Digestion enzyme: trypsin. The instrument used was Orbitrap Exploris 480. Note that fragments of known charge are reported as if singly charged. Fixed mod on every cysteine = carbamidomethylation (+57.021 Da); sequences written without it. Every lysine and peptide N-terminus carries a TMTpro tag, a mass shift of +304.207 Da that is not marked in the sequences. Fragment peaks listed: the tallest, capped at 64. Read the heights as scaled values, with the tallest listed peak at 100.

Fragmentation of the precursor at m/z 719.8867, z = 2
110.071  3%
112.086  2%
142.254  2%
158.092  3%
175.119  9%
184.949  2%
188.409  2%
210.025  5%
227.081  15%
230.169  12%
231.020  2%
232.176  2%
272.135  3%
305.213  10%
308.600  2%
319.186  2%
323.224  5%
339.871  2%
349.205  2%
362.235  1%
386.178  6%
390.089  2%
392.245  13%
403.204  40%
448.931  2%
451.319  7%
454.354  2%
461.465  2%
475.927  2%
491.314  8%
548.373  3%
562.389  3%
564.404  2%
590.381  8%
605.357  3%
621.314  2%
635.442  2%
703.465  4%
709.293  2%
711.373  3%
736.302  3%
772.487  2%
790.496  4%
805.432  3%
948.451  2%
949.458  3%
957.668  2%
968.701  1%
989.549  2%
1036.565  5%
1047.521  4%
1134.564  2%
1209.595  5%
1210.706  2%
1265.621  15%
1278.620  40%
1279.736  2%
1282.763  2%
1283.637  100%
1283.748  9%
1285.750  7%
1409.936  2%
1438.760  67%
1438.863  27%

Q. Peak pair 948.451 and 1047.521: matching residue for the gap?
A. The peaks are 99.070 apart, matching valine (V) with residue mass 99.068.

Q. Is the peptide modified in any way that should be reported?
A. None.

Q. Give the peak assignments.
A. R-NH3 immonium (112.086), y1-NH3 (158.092), y1 (175.119), y2-NH3 (272.135), tag ion (305.213), y3-NH3 (386.178), b1 (392.245), y3 (403.204), b2 (491.314), a3 (562.389), b3 (590.381), b4 (703.465), parent-NH3++ (711.373), y6 (736.302), b5-H2O (772.487), b5 (790.496), y8 (948.451), b7 (1036.565), y9 (1047.521), parent (1438.760)

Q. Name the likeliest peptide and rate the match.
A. SVVLSMDNNR
ID confidence: 99%

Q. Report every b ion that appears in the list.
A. b1, b2, b3, b4, b5 and b7.

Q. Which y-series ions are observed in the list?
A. y1, y3, y6, y8 and y9.

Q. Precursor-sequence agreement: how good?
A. Theory gives m/z 719.8858; the error is then +1.2 ppm.